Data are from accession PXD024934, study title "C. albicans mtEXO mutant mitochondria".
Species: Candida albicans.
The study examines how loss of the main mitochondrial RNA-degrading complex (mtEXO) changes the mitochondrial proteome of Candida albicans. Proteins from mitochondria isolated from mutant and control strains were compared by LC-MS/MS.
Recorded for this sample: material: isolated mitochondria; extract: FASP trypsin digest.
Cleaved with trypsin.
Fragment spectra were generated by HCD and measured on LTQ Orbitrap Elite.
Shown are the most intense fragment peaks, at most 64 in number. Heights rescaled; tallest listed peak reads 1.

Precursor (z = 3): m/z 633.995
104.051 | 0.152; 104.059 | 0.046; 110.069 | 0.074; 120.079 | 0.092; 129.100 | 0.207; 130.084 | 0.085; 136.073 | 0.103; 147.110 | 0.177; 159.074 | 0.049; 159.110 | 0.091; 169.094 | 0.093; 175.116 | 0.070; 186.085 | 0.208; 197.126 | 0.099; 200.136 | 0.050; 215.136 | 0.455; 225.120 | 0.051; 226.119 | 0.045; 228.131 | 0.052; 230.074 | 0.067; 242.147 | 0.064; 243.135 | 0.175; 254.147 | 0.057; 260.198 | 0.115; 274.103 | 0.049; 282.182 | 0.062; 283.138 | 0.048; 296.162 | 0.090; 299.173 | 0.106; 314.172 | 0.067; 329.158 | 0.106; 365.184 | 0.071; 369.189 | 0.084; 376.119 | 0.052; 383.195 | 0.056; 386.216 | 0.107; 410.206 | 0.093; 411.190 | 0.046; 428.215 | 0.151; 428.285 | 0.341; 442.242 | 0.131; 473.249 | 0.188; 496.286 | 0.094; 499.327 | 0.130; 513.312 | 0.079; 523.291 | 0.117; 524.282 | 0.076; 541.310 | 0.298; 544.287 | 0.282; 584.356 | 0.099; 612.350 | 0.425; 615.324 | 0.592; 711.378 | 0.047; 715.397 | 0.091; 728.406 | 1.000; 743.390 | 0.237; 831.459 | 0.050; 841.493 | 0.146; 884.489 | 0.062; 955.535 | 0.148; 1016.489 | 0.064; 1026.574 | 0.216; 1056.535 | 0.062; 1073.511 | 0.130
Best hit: RGDIVAMTGDGVNDAPALK (very strong)
Elemental formula: C79H134N24O28S
Theoretical neutral mass: 1898.9520 Da
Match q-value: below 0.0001
Source protein: Calcium-transporting ATPase (PMR1, A0A1D8PQK6)
Organism: Candida albicans
Precursor neutral mass: 1898.963 Da
Order taken from the database: R1-D3, G9-D10, V12-D14, P16-A17, L18-K19
Labelled peaks:
ion	m/z
immonium M	104.051
y2	260.198
int TGD	274.103
int PAL	282.182
b3	329.158
y4	428.285
b4	442.242
y5	499.327
b5-NH3	524.282
b5	541.310
a6	584.356
b6	612.350
a7	715.397
b7	743.390
y9	884.489
b10	1016.489
y11	1056.535
b11	1073.511
Likely interfering peptide: EIANILAASPNR [z=2] - b2 243.135, b3 314.172, y3 386.216, b4 428.215, y4 473.249, y5 544.287, y6 615.324, y7 728.406, y8 841.493, y9 955.535, y10 1026.574